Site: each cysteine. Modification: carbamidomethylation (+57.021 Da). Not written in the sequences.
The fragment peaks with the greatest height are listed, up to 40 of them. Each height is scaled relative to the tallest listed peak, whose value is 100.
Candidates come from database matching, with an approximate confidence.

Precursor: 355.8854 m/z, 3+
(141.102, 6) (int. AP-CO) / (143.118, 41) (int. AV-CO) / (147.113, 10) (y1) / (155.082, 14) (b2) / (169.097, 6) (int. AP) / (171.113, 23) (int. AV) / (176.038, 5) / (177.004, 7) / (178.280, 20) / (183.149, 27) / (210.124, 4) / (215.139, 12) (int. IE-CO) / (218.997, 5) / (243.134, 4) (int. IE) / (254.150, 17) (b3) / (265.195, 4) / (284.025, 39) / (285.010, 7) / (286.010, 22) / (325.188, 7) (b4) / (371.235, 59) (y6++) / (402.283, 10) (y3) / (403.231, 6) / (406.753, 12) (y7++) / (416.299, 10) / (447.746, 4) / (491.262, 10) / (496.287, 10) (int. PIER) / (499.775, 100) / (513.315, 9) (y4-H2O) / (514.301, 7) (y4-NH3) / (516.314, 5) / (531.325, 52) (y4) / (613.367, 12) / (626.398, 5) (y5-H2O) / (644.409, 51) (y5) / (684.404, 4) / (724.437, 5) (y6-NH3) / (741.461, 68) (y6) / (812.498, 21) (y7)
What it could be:
  T(-18.01)AVAPIERVK, 0.85
Mods: dehydration on T1; Backbone bonds with an ion: 7 of 9; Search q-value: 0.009; Neutral mass: 1064.634 Da

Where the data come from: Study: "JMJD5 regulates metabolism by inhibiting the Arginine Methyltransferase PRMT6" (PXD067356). The study covers Homo sapiens and Mus musculus. The sample: genotype: JMJD5 wild type. The enzyme used for digestion was trypsin. Fragmentation: HCD; instrument: Orbitrap Fusion Lumos.